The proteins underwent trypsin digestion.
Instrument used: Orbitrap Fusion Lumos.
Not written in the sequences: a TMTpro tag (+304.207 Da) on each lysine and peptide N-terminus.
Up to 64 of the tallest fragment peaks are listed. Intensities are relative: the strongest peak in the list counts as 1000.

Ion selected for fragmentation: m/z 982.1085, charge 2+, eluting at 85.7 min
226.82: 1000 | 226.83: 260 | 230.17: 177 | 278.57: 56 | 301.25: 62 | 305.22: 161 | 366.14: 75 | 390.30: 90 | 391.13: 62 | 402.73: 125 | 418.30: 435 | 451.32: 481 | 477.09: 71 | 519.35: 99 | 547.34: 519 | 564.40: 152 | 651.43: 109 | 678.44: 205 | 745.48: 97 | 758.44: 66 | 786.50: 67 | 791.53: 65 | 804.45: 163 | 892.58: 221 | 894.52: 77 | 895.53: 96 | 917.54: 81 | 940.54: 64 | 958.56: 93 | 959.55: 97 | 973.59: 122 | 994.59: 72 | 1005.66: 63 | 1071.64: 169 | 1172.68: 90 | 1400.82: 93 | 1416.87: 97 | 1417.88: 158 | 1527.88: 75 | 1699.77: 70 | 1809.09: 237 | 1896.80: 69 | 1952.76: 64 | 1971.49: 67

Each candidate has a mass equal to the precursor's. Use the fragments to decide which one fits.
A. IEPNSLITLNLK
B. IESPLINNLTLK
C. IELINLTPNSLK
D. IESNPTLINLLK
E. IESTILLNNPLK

A
Matched b and y ions per candidate: 13 for A, 7 for B, 6 for C, 7 for D and 5 for E.

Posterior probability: 99%
Matched peaks: 451.32 y1, 564.40 y2, 678.44 y3, 791.53 y4, 892.58 y5, 1005.66 y6, 1416.87 y10, 418.30 b1, 547.34 b2, 758.44 b4, 958.56 b6, 1071.64 b7, 1172.68 b8, 940.54 b6-H2O, 390.30 a1, 519.35 a2, 973.59 p-NH3^2, 305.22 intact tag, 959.55 b6 13C, 1417.88 y10 13C